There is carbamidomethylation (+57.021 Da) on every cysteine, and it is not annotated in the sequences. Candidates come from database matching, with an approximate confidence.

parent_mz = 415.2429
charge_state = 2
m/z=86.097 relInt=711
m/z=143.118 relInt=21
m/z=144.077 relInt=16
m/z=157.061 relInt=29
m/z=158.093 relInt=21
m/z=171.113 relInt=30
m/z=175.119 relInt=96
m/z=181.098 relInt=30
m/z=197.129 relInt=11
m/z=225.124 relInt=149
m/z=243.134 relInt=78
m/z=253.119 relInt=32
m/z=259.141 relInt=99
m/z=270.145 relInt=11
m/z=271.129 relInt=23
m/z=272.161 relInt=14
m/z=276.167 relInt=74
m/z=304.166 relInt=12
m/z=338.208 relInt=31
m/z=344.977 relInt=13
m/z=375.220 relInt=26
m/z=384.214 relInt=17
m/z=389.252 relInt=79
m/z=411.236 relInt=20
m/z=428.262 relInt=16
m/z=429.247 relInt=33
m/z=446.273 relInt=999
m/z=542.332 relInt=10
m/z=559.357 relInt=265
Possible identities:
1. [+42.0106]-IN[+0.9840]IGITR [50%]
2. [+42.0106]-IIN[+0.9840]GITR [25%]
The peaks leave doubt about the order of one residue pair.
Precursor neutral mass: 828.471 Da
Ions assigned for the first candidate:
* 175.119 = y1
* 276.167 = y2
* 389.252 = y3
* 446.273 = y4
* 559.357 = y5
* 271.129 = b2
* 384.214 = b3
* 158.093 = y1-NH3
* 259.141 = y2-NH3
* 428.262 = y4-H2O
* 429.247 = y4-NH3
* 542.332 = y5-NH3
* 253.119 = b2-H2O
* 243.134 = a2
* 143.118 = int. IG-CO
* 171.113 = int. IG
* 272.161 = int. GIT
* 86.097 = imm. L/I

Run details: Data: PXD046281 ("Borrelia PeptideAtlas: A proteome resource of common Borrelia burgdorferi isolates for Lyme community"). Species sampled: Borreliella burgdorferi. Conditions of this sample: run type: fraction series; strain: B31-5A4; extract: total proteome, high pH reversed-phase fractionation; fraction: fraction 9.